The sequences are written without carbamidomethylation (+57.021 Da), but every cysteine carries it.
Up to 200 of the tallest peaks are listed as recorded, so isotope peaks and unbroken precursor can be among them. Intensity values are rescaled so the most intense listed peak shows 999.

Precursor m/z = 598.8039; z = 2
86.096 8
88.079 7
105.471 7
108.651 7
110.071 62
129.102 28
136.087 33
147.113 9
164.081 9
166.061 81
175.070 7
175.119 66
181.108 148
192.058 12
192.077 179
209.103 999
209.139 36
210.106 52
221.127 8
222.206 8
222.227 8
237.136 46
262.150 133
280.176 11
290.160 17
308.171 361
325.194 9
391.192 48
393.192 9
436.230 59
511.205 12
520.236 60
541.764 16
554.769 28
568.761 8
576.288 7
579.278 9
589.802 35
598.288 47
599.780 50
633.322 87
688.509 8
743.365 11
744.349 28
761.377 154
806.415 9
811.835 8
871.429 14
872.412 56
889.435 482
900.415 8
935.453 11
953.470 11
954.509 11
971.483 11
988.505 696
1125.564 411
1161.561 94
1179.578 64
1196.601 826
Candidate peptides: {"AHVQQLEESR": "99%"}
PTMs: none
Monoisotopic mass: 1195.5945 Da
Precursor mass error: -1.1 ppm
Explained intensity: 87%
Bonds covered: 9 of 9
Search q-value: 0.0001
Assigned peaks:
86.10: imm L/I
110.07: imm H
175.12: y1
181.11: a2
209.10: b2
209.14: internal-HV-28
210.11: b2 M+1
237.14: internal-HV
262.15: y2
280.18: a3
290.16: b3-18
308.17: b3
391.19: y3
436.23: b4
520.24: y4
554.77: y9-17^2
589.80: precursor-18^2
633.32: y5
743.37: y6-18
744.35: y6-17
761.38: y6
806.42: b7
871.43: y7-18
872.41: y7-17
889.44: y7
935.45: b8
971.48: y8-17
988.51: y8
1125.56: y9
1196.60: precursor

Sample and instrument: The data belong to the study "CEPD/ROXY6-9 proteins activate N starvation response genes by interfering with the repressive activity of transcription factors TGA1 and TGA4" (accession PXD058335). The sample derives from Arabidopsis thaliana. Conditions of this sample: strain: Col-0; material: root; treatment: biotin 150 µM, 1 h; extract: streptavidin pull-down of biotinylated proteins. Protease used: trypsin. Instrument: Q Exactive HF. Fragments with a clear isotope pattern were recalculated as singly charged ions.